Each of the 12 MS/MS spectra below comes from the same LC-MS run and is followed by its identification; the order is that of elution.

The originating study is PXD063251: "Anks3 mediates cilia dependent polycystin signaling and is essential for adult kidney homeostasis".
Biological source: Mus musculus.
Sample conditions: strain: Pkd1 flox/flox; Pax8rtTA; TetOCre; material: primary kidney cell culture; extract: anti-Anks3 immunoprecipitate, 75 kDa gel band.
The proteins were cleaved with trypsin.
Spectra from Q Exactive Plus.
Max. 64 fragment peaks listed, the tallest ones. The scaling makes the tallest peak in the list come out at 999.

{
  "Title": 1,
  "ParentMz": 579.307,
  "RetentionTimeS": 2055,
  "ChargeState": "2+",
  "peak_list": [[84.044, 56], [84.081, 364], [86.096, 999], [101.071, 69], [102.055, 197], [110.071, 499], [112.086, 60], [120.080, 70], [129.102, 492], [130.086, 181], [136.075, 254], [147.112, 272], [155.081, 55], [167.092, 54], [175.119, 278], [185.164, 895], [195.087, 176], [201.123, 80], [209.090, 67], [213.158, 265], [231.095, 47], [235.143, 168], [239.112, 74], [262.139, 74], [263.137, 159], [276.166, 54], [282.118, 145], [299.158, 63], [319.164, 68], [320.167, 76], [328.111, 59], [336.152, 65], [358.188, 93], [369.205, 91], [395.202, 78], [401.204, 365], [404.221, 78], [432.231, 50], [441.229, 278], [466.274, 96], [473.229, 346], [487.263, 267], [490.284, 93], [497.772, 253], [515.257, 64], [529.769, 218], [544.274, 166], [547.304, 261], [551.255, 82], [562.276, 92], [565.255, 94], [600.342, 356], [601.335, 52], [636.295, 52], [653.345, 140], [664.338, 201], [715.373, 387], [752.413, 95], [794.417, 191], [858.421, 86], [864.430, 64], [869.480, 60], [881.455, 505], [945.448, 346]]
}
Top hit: VLSGHLM(+15.99)QTR
Confidence: 99%
Formula: C48H84N16O15S | Cleavages seen: 9 of 9
Ion assignments: 86.096 = L/I immonium, 185.164 = a2, 881.455 = y8-CH4SO, 110.071 = H immonium, 401.204 = y6^2, 600.342 = y5-CH4SO, 473.229 = y8^2, 945.448 = y8, 175.119 = y1, 441.229 = y8-CH4SO^2, 213.158 = b2, 547.304 = precursor-CH4SO^2, 497.772 = y9-CH4SO^2, 529.769 = y9^2, 664.338 = y5, 794.417 = y7-CH4SO, 282.118 = SGH internal, 369.205 = y6-CH4SO^2, 858.421 = y7, 551.255 = y4, 404.221 = y3, 395.202 = LSGH internal, 101.071 = Q immonium, 864.430 = b8-H2O, 112.086 = R-NH3 immonium, 84.044 = Q-NH3 immonium, 276.166 = y2

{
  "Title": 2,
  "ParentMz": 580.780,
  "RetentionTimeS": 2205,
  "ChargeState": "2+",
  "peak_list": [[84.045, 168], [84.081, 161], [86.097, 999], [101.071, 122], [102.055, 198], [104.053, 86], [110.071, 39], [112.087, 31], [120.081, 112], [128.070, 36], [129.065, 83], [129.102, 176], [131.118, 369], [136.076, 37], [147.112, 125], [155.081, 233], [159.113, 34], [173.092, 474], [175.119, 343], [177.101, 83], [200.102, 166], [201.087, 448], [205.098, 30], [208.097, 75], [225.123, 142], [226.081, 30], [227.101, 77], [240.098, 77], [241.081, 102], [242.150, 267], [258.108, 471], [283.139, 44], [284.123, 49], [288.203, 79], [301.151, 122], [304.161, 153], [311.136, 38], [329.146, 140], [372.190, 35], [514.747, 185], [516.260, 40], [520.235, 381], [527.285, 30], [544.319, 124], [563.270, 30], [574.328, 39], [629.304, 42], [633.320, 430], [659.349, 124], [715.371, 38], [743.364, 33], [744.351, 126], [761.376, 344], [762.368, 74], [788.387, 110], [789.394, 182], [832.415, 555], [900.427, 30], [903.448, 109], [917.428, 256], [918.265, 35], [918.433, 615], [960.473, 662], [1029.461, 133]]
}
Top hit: AEGAAQLSEER
Confidence: 99%
Formula: C46H77N15O20 | Cleavages seen: 8 of 10
Ion assignments: 86.097 = L/I immonium, 960.473 = y9, 832.415 = y7, 173.092 = a2, 258.108 = b3, 201.087 = b2, 633.320 = y5, 520.235 = y4, 761.376 = y6, 175.119 = y1, 102.055 = E immonium, 84.045 = E-H2O immonium, 200.102 = AQ internal, 304.161 = y2, 329.146 = b4, 744.351 = y6-NH3, 301.151 = a4, 101.071 = Q immonium, 903.448 = y8, 129.065 = GA internal, 240.098 = b3-H2O, 311.136 = b4-H2O, 372.190 = y6-H2O^2, 743.364 = y6-H2O, 112.087 = R-NH3 immonium
Probable second peptide in the scan: LQEEDQQLR (2+), giving 242.150 = b2, 288.203 = y2, 544.319 = y4, 659.349 = y5, 788.387 = y6, 917.428 = y7

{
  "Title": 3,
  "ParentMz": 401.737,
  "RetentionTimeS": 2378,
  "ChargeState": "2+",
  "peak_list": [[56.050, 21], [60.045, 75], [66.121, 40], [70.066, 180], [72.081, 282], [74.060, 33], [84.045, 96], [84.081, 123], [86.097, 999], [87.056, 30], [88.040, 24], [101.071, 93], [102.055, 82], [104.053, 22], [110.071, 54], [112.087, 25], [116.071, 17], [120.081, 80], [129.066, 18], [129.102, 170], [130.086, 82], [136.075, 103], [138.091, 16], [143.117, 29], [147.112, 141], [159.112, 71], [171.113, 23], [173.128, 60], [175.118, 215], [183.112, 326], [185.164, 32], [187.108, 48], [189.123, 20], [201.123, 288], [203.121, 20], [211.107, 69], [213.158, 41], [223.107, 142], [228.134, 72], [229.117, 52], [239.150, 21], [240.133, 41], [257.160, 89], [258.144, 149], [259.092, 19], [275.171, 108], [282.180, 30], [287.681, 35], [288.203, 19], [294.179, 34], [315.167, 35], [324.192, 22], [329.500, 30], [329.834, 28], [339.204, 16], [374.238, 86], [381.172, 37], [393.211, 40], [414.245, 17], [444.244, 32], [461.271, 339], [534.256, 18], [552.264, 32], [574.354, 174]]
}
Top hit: EVLSVQK
Confidence: 98%
Formula: C35H63N9O12 | Cleavages seen: 5 of 6
Ion assignments: 86.097 = L/I immonium, 461.271 = y4, 201.123 = a2, 72.081 = V immonium, 574.354 = y5, 129.102 = y1-H2O, 258.144 = y2-NH3, 147.112 = y1, 84.081 = K-NH3 immonium, 275.171 = y2, 84.045 = E-H2O immonium, 101.071 = Q immonium, 257.160 = y2-H2O, 374.238 = y3, 102.055 = a1, 130.086 = y1-NH3, 60.045 = S immonium, 228.134 = VQ internal, 159.112 = SV-CO internal, 211.107 = b2-H2O, 229.117 = b2, 187.108 = SV internal, 213.158 = VL internal, 315.167 = SVQ internal, 287.681 = y5^2, 444.244 = y4-NH3, 185.164 = VL-CO internal, 324.192 = b3-H2O

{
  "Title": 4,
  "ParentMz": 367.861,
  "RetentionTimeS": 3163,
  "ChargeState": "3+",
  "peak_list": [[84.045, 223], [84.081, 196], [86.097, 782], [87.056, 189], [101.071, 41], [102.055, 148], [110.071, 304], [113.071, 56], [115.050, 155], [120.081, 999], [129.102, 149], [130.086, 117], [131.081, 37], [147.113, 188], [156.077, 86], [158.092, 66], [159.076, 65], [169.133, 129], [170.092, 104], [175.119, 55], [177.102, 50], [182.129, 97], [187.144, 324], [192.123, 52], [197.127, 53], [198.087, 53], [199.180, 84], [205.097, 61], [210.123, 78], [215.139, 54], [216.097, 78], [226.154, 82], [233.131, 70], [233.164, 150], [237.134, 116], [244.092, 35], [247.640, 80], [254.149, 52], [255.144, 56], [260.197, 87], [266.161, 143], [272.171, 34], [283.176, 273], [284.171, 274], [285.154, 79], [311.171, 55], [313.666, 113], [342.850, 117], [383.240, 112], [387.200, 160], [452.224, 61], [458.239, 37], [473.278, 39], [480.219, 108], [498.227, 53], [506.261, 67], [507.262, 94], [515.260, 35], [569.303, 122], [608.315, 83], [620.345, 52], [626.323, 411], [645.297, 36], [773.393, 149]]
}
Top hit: GGTLFGGEVHK
Confidence: 99%
Formula: C49H76N14O15 | Cleavages seen: 8 of 10
Ion assignments: 120.081 = F immonium, 86.097 = L/I immonium, 626.323 = y6, 187.144 = TL-CO internal, 110.071 = H immonium, 284.171 = y2, 84.045 = E-H2O immonium, 84.081 = K-NH3 immonium, 87.056 = a2, 147.113 = y1, 387.200 = y7^2, 115.050 = b2, 773.393 = y7, 129.102 = y1-H2O, 102.055 = E immonium, 266.161 = y2-H2O, 569.303 = y5, 130.086 = y1-NH3, 237.134 = VH internal, 313.666 = y6^2, 383.240 = y3, 608.315 = y6-H2O, 247.640 = y4-H2O^2, 285.154 = y5^2, 216.097 = b3, 159.076 = GT internal, 205.097 = FG internal, 311.171 = b4-H2O, 215.139 = TL internal, 197.127 = TL-H2O internal, 198.087 = b3-H2O, 192.123 = y3^2, 177.102 = FG-CO internal, 131.081 = GT-CO internal, 458.239 = b5-H2O, 515.260 = b6-H2O, 244.092 = GGE internal

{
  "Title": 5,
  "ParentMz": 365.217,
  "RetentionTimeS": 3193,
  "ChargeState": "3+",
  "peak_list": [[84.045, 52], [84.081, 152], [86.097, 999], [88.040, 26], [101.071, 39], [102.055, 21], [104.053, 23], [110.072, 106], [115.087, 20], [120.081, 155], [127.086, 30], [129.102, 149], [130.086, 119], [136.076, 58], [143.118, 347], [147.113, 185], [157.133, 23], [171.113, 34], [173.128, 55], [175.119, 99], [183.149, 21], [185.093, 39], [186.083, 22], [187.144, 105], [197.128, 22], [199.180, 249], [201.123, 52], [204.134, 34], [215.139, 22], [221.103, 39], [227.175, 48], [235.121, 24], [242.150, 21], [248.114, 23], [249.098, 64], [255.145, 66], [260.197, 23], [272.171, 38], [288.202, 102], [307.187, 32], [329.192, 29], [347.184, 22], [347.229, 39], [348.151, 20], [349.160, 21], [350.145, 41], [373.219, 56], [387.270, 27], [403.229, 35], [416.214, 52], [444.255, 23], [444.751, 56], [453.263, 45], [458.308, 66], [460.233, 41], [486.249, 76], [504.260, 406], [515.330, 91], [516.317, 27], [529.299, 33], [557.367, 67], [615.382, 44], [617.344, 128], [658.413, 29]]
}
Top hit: GIQHTPISIK
Confidence: 99%
Formula: C49H84N14O14 | Cleavages seen: 6 of 9
Ion assignments: 86.097 = L/I immonium, 143.118 = a2, 147.113 = y1, 84.081 = K-NH3 immonium, 129.102 = y1-H2O, 130.086 = y1-NH3, 110.072 = H immonium, 557.367 = y5, 84.045 = Q-NH3 immonium, 453.263 = y8-H2O^2, 101.071 = Q immonium, 347.229 = y3, 171.113 = b2, 658.413 = y6, 260.197 = y2

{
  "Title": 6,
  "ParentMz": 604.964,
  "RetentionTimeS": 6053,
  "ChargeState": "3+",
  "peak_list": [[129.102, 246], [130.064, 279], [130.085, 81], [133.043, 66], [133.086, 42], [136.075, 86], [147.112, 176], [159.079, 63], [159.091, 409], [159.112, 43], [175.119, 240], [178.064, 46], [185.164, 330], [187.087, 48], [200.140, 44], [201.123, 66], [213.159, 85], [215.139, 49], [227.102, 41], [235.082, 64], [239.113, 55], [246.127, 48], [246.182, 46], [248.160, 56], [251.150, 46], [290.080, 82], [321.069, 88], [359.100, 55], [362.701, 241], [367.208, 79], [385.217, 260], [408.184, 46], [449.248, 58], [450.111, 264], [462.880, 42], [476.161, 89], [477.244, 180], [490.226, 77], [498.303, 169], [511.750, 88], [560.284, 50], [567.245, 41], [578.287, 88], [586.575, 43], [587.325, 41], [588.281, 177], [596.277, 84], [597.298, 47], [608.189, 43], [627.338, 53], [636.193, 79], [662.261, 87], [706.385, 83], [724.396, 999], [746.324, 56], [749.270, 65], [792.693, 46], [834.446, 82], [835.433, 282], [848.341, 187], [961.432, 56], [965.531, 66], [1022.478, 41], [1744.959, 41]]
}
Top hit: VLC(+57.02)C(+57.02)EWLQPEIHTK
Confidence: 99%
Formula: C80H125N21O23S2 | Cleavages seen: 10 of 13
Ion assignments: 724.396 = y6, 159.091 = W immonium, 185.164 = a2, 835.433 = y7-NH3, 450.111 = C(+57.02)C(+57.02)E internal, 385.217 = y3, 129.102 = y1-H2O, 362.701 = y6^2, 848.341 = b6, 477.244 = PEIH internal, 147.112 = y1, 498.303 = y4, 476.161 = C(+57.02)EW internal, 578.287 = PEIHT internal, 321.069 = C(+57.02)C(+57.02) internal, 662.261 = b5, 213.159 = b2, 706.385 = y6-H2O, 834.446 = y7-H2O, 290.080 = C(+57.02)E internal, 130.085 = y1-NH3, 367.208 = y3-H2O, 965.531 = y8, 133.043 = C(cam) immonium, 248.160 = y2, 961.432 = b7, 239.113 = HT internal, 627.338 = y5, 251.150 = IH internal, 227.102 = PE internal

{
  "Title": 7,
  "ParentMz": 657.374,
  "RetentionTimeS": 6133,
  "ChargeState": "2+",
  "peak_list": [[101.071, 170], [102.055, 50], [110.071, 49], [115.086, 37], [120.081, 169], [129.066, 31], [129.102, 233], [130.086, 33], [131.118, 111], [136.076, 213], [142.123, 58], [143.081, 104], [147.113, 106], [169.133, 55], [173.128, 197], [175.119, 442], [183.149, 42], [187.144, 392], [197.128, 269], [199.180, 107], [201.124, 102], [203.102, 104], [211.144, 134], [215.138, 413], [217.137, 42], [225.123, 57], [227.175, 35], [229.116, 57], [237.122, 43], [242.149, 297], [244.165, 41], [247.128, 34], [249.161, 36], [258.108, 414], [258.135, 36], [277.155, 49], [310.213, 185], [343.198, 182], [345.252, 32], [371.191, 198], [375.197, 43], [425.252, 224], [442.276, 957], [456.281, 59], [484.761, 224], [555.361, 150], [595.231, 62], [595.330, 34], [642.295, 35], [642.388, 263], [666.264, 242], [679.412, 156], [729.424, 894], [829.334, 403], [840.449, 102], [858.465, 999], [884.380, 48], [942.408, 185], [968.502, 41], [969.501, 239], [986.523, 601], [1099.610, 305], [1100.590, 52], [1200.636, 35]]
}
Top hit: LTLQESSIPGLR
Confidence: 99%
Formula: C57H100N16O19 | Cleavages seen: 8 of 11
Ion assignments: 858.465 = y8, 442.276 = y4, 729.424 = y7, 986.523 = y9, 175.119 = y1, 258.108 = QE internal, 215.138 = b2, 187.144 = a2, 1099.610 = y10, 242.149 = LQ internal, 197.128 = b2-H2O, 642.388 = y6, 969.501 = y9-NH3, 425.252 = y4-NH3, 484.761 = y9-H2O^2, 371.191 = LQE internal, 173.128 = SI-CO internal, 310.213 = b3-H2O, 343.198 = TLQ internal, 101.071 = Q immonium, 555.361 = y5, 211.144 = IP internal, 201.124 = SI internal, 840.449 = y8-H2O, 456.281 = b4, 102.055 = E immonium, 183.149 = IP-CO internal

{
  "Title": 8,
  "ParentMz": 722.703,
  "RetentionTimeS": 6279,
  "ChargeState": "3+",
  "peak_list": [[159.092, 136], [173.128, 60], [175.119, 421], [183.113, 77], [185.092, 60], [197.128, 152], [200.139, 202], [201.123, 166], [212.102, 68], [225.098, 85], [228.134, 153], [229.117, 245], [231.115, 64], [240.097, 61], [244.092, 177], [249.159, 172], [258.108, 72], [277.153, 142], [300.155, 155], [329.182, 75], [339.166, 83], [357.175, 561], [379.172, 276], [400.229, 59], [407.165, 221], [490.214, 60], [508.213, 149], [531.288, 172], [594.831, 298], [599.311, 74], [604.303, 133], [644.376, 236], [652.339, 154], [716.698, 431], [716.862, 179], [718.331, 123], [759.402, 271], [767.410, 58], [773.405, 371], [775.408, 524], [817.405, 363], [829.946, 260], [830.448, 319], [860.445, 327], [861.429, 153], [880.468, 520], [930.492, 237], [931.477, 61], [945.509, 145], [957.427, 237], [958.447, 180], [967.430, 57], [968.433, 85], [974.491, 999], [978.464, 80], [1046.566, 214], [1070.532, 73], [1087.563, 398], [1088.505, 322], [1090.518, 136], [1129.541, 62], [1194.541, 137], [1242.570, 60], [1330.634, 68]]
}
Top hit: (-17.03)-QTGHTLLEDYQIVERPQR
Confidence: 90%
Formula: C94H148N28O31 | Cleavages seen: 8 of 17
Ion assignments: 880.468 = y14^2, 716.698 = precursor-H2O^3, 175.119 = y1, 773.405 = y12^2, 830.448 = y13^2 iso1, 594.831 = y9^2, 379.172 = a4, 829.946 = y13^2, 407.165 = b4, 716.862 = y11^2, 652.339 = y10^2, 508.213 = b5, 185.092 = a2, 400.229 = y3, 767.410 = y6-NH3

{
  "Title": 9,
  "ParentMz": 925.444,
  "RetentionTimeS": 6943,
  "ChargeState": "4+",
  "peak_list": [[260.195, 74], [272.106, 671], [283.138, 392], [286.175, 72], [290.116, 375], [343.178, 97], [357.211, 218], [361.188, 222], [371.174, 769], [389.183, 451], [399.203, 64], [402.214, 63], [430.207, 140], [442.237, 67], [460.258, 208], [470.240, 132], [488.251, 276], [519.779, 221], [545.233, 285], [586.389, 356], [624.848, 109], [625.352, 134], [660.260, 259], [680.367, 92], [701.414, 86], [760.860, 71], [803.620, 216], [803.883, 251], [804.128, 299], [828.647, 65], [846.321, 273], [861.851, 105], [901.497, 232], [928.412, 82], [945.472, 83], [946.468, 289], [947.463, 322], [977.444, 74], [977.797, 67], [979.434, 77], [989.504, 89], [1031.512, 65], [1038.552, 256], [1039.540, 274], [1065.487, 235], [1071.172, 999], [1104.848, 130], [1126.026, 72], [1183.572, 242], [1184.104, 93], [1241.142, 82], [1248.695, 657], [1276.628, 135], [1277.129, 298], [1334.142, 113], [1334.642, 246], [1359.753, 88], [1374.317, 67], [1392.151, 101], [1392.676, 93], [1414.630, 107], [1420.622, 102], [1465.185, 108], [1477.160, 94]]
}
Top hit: MASVVPGQFDDADSSDSENKELQPIHAEDGGVLLK
Confidence: 90%
Formula: C157H248N42O59S | Cleavages seen: 12 of 34
Ion assignments: 1071.172 = y30^3, 371.174 = b4-H2O, 272.106 = b3-H2O, 1248.695 = y12, 389.183 = b4, 283.138 = PGQ internal, 290.116 = b3, 586.389 = y6, 1277.129 = y24^2 iso1, 545.233 = PGQFD internal, 488.251 = b5, 660.260 = PGQFDD internal, 1038.552 = y10, 1334.642 = y25^2 iso1, 901.497 = y9, 361.188 = a4, 519.779 = y10^2, 357.211 = ASVV internal, 460.258 = a5, 430.207 = PGQF internal, 1276.628 = y24^2, 625.352 = y12^2 iso1, 470.240 = b5-H2O, 1334.142 = y25^2, 624.848 = y12^2, 1465.185 = y27^2, 680.367 = y13-NH3^2, 701.414 = y7, 260.195 = y2, 286.175 = SVV internal

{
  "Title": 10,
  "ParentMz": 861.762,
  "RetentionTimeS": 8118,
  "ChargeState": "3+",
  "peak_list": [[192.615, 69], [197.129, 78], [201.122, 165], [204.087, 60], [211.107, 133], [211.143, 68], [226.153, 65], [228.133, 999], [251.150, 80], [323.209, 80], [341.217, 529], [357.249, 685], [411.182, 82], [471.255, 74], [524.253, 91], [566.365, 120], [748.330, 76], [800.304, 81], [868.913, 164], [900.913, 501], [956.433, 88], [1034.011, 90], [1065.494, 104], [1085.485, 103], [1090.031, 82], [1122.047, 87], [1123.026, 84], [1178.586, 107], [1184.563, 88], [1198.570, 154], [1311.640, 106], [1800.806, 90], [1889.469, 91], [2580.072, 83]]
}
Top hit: VQLLTVEPM(+15.99)DKEDYFEC(+57.02)IPLK
Confidence: 90%
Formula: C116H183N25O37S2 | Cleavages seen: 6 of 20
Ion assignments: 228.133 = b2, 357.249 = y3, 341.217 = b3, 900.913 = y14^2, 201.122 = TV internal, 868.913 = y14-CH4SO^2, 211.107 = b2-NH3, 1178.586 = y19^2, 1065.494 = y17^2, 1800.806 = y14, 1184.563 = y9, 956.433 = y15-H2O^2, 1122.047 = y18^2, 1090.031 = y18-CH4SO^2, 323.209 = b3-H2O, 211.143 = IP internal

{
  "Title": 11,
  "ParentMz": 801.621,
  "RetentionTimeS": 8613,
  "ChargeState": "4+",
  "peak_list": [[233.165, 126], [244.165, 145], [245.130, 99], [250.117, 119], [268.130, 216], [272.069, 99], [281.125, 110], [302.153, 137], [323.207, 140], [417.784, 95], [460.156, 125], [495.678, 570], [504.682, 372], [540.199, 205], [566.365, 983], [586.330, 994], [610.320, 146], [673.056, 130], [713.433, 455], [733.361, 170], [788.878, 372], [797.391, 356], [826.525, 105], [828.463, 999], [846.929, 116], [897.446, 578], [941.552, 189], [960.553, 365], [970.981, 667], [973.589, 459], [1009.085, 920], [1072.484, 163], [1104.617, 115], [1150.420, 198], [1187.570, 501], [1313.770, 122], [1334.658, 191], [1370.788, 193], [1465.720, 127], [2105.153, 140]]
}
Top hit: EC(+57.02)SQDESTAAAIFTVQMDDYLGGKPVQSR
Confidence: 90%
Formula: C134H211N37O50S2 | Cleavages seen: 12 of 28
Ion assignments: 828.463 = y8, 586.330 = y5, 970.981 = y17^2, 897.446 = y16^2, 788.878 = y14-NH3^2, 797.391 = y14^2, 1150.420 = b11, 1334.658 = y12, 941.552 = y9, 733.361 = y13^2, 610.320 = y11^2, 1465.720 = y13, 846.929 = y15^2, 1104.617 = y10, 272.069 = b2-H2O

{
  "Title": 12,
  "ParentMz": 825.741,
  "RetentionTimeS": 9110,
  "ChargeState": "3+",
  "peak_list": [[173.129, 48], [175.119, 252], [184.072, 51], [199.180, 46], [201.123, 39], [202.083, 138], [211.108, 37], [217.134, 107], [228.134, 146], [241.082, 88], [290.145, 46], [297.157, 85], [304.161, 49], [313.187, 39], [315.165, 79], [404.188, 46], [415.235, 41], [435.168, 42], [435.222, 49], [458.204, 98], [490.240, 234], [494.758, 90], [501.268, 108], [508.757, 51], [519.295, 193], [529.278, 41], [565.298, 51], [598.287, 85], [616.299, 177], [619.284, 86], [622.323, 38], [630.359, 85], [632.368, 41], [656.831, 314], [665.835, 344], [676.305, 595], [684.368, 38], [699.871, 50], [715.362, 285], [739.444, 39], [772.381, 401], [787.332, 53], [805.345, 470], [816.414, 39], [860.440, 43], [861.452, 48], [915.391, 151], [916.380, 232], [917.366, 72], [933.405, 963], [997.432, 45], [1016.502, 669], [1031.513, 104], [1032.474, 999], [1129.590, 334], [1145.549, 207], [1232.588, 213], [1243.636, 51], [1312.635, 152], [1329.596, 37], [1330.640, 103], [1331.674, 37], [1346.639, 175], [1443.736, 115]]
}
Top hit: KGTDVDVGPFLNSLVQEGEWER
Confidence: 99%
Formula: C109H167N29O37 | Cleavages seen: 17 of 21
Ion assignments: 1032.474 = y8, 933.405 = y7, 1016.502 = b10, 676.305 = y5, 805.345 = y6, 772.381 = b8, 665.835 = b13^2, 1129.590 = b11, 656.831 = b13-H2O^2, 715.362 = b7, 175.119 = y1, 490.240 = y3, 916.380 = y7-NH3, 1232.588 = y10, 1145.549 = y9, 616.299 = b6, 1346.639 = y11, 915.391 = y7-H2O, 228.134 = LN internal, 202.083 = NS internal, 1443.736 = b14, 501.268 = b5, 458.204 = y7-H2O^2, 619.284 = y4, 598.287 = b6-H2O, 297.157 = LNS-H2O internal, 315.165 = LNS internal, 787.332 = y6-H2O, 508.757 = b10^2, 1243.636 = b12, 184.072 = NS-H2O internal, 565.298 = b11^2, 435.222 = b9^2, 304.161 = y2, 173.129 = SL-CO internal, 415.235 = GPFL internal, 201.123 = SL internal, 622.323 = b12^2, 1329.596 = y11-NH3